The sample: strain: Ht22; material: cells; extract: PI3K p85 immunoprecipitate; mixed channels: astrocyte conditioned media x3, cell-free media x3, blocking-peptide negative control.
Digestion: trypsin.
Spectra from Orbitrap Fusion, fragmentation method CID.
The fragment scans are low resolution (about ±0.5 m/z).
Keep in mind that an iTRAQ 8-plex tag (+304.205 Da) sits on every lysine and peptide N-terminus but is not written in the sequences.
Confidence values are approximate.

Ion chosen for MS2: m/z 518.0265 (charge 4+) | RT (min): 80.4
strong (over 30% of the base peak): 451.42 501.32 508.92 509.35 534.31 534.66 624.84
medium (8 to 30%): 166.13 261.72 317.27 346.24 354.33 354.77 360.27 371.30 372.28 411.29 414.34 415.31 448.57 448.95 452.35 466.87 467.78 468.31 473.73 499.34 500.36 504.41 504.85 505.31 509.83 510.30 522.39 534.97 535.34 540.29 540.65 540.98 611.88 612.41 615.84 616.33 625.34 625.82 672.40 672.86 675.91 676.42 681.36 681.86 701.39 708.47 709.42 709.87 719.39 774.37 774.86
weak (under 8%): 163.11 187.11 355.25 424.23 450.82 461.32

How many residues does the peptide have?
The peptide is 14 residues long.

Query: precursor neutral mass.
The value is 2068.077 Da, the product of (m/z − 1.00728) and 4.

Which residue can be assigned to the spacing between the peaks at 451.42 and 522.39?
The separation is 70.97, consistent with alanine (A) at residue mass 71.04.

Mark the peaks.
b5²⁺ 424.23; y1 451.42; y1 iso1 452.35; y2-H2O 504.41; y2 522.39; y9²⁺ 611.88; b9²⁺ 624.84; y10²⁺ 675.91; b10²⁺ 681.36; y4 708.47; y4 iso1 709.42; b11²⁺ 709.87; b4 719.39; b12²⁺ 774.37

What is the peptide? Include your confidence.
DDPSQSTNVLGEAK (secure)

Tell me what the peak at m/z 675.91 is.
The peak at m/z 675.91 is the ion y10²⁺, which here means the last 10 residues (QSTNVLGEAK), charge 2+.

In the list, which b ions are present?
b4, b5, b9, b10, b11 and b12.

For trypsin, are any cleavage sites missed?
No.